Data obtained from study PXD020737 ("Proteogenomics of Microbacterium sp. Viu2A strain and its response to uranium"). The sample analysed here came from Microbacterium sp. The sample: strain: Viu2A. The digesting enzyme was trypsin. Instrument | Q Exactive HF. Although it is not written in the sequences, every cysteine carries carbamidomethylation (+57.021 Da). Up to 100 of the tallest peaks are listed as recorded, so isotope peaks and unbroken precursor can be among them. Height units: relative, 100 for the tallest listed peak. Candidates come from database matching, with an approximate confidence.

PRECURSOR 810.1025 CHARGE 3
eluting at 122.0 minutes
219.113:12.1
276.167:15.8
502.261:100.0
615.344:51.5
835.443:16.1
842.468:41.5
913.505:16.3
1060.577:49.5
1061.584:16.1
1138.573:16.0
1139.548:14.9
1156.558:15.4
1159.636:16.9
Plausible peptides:
* VPYDPQIAGGGTIVFANLLPETR - very likely
Mass error: +2.4 ppm | Share of listed intensity explained: 88% | Cleavages seen: 8 of 22 | Order not fixed by the main ion series: V1-T12, N17-L18, P20-E21, T22-R23
Identified fragments: y2 = 276.17 | y4 = 502.26 | y5 = 615.34 | y7 = 842.47 | y8 = 913.51 | y9 = 1060.58 | y10 = 1159.64 | b12 = 1156.56 | int. FA = 219.11 | y9 iso1 = 1061.58